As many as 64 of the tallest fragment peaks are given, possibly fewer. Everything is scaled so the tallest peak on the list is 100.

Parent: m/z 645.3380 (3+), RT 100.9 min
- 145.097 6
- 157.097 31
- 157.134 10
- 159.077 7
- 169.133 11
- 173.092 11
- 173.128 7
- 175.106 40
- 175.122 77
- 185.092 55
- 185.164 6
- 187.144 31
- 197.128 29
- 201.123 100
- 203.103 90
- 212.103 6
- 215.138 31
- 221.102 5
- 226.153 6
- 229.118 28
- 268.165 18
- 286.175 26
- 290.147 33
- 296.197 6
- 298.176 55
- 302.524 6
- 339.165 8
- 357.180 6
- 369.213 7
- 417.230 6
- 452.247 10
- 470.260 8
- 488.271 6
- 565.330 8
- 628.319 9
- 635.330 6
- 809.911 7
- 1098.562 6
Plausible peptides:
1. TTITALLGM(+15.99)ALADAREDR (0.90)
Mods: oxidation on M9; Mass error: -0.9 ppm; Share of listed intensity explained: 66%; Bond coverage: 6 of 17; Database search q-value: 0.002
Explained peaks:
145.10,TA-CO internal
173.09,TA internal
175.11,a2
175.12,y1
185.09,b2-H2O
187.14,TI-CO internal
197.13,TI-H2O internal
203.10,b2
215.14,TI internal
268.17,ITA-H2O internal
286.18,ITA internal
290.15,y2
298.18,b3-H2O
417.23,b4
470.26,b5-H2O
488.27,b5
628.32,y5-H2O
809.91,y15²⁺

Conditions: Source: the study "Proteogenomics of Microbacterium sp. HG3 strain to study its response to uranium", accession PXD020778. The analysed material came from Microbacterium sp. Conditions of this sample: strain: HG3. Protease: trypsin. The spectra were recorded on Q Exactive HF.